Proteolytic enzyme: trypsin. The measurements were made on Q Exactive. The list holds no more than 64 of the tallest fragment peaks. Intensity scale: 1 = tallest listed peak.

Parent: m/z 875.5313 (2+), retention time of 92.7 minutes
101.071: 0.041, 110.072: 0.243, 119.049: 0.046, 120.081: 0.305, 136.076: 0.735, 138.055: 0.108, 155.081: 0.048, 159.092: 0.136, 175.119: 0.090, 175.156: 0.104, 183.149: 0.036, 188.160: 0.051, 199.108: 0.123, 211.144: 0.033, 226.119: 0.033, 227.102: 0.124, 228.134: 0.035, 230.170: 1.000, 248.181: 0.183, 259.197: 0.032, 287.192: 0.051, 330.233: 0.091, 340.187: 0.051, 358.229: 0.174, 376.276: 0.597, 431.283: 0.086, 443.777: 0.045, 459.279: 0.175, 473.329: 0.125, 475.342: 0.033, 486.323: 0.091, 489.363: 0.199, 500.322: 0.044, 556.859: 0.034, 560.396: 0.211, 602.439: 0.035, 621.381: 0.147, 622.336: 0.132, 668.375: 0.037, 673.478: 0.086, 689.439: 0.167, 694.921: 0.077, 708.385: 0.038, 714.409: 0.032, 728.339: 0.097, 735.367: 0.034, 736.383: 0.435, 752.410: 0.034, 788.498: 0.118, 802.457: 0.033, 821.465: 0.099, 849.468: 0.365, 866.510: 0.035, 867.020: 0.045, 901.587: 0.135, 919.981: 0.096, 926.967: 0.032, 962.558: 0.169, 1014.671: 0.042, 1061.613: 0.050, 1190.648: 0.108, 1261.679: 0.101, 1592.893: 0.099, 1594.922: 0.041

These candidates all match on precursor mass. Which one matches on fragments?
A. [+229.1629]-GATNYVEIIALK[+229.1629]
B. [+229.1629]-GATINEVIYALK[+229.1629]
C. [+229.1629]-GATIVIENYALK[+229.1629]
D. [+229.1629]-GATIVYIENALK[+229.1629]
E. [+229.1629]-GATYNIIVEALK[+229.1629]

Final answer: E, [+229.1629]-GATYNIIVEALK[+229.1629]. Matched fragment ions of the b and y series: 11 for A, 8 for B, 8 for C, 8 for D and 17 for E.

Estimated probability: 99%
Fragment ions: 136.076 -> Y immonium, 228.134 -> internal-NI, 230.170 -> intact tag, 259.197 -> a1, 287.192 -> b1, 330.233 -> a2, 358.229 -> b2, 376.276 -> y1, 431.283 -> a3, 459.279 -> b3, 489.363 -> y2, 560.396 -> y3, 622.336 -> b4, 689.439 -> y4, 708.385 -> a5, 736.383 -> b5, 788.498 -> y5, 849.468 -> b6, 866.510 -> precursor-H2O^2, 867.020 -> precursor-NH3^2, 901.587 -> y6, 962.558 -> b7, 1014.671 -> y7, 1061.613 -> b8, 1190.648 -> b9, 1261.679 -> b10